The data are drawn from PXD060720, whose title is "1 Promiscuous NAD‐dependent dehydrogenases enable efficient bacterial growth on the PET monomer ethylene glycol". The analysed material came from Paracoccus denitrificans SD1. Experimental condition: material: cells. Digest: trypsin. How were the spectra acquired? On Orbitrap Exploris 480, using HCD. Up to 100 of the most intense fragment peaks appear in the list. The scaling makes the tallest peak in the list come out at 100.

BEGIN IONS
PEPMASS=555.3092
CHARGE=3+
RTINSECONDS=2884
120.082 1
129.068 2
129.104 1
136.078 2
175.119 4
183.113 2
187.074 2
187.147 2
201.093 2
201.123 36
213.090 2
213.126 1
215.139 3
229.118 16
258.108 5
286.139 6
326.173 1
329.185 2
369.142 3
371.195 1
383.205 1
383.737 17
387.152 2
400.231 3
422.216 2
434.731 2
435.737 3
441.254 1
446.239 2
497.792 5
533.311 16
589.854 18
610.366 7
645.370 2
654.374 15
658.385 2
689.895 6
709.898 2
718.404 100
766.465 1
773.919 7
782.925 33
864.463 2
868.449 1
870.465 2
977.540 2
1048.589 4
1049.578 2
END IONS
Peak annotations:
- 718.404: y14++
- 201.123: a2+
- 782.925: y15++
- 589.854: y11++
- 383.737: y7++
- 229.118: b2+
- 533.311: y10++
- 654.374: y12++
- 610.366: y6+
- 773.919: y15-H2O++
- 286.139: b3+
- 689.895: y13++
- 497.792: y9++
- 258.108: EGA internal
- 175.119: y1+
- 1048.589: y10-NH3+
- 400.231: y4+
- 645.370: y12-H2O++
- 387.152: EGAE internal
- 864.463: y8-NH3+
- 441.254: y8++
- 371.195: GAEI internal
- 766.465: y7+
- 383.205: y4-NH3+
Top candidate: VEGAEIALDRPLPAGR, very strong
Modifications: none | Formula: C72H122N22O23 | Calculated mass: 1662.9053 Da | Precursor mass error: +0.3 ppm | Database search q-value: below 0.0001 | Source protein: ABC transporter related protein (Pden_0832, A1B0A0) | Residues: 254-269 | Protein's organism: Paracoccus denitrificans